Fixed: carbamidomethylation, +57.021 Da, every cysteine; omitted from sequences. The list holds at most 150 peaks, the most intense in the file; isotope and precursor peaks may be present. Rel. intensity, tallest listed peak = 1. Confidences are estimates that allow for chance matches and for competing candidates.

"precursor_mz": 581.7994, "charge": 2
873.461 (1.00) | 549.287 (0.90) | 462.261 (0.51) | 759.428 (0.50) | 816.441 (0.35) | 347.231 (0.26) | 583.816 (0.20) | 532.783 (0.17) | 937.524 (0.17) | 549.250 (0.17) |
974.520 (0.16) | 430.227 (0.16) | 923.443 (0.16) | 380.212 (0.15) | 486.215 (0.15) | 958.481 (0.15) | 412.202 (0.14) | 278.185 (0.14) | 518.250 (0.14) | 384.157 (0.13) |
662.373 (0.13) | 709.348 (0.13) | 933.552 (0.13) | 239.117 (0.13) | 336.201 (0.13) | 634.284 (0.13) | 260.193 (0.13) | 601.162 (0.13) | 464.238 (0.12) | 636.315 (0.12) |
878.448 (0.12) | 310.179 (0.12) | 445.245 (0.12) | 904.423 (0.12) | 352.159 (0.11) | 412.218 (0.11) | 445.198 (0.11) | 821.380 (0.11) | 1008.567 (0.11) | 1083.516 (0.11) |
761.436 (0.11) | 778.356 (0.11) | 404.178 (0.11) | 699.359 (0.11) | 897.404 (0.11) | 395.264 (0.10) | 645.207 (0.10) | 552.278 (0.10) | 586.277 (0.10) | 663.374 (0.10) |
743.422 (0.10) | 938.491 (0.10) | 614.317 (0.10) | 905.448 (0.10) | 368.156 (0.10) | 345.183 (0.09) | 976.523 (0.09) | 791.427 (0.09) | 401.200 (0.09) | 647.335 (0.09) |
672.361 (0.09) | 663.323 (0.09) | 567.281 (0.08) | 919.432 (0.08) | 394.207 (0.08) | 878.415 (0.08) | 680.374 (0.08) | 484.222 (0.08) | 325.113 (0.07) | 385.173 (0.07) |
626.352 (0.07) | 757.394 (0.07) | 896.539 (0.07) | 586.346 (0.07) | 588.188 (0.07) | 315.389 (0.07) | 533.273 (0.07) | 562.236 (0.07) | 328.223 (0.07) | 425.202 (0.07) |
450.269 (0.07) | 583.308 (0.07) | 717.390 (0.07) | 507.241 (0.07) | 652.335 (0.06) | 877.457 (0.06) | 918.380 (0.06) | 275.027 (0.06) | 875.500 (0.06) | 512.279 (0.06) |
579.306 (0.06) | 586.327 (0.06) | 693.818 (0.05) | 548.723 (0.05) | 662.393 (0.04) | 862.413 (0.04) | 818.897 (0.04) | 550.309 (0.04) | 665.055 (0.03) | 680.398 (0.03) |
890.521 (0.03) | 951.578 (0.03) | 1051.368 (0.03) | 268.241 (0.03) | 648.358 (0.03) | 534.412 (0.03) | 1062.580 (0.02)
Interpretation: TSTGGPLSDSLK [confident, 99%]
Mods: none | Intensity explained: 34% | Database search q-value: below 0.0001 | Precursor neutral mass: 1161.584 Da | Stretches of unproven order: T1-S2, L11-K12
Fragment matches: y2 at 260.193; y3 at 347.231; y7++ at 380.212; b5 at 404.178; y4 at 462.261; y5 at 549.287; b7 at 614.317; y6 at 662.373; y6 13C at 663.374; y7 at 759.428; y8 at 816.441; y9 at 873.461; y10 at 974.520

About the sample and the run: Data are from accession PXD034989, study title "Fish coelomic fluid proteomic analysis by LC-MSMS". The protease used was trypsin. Note that the instrument was timsTOF Pro.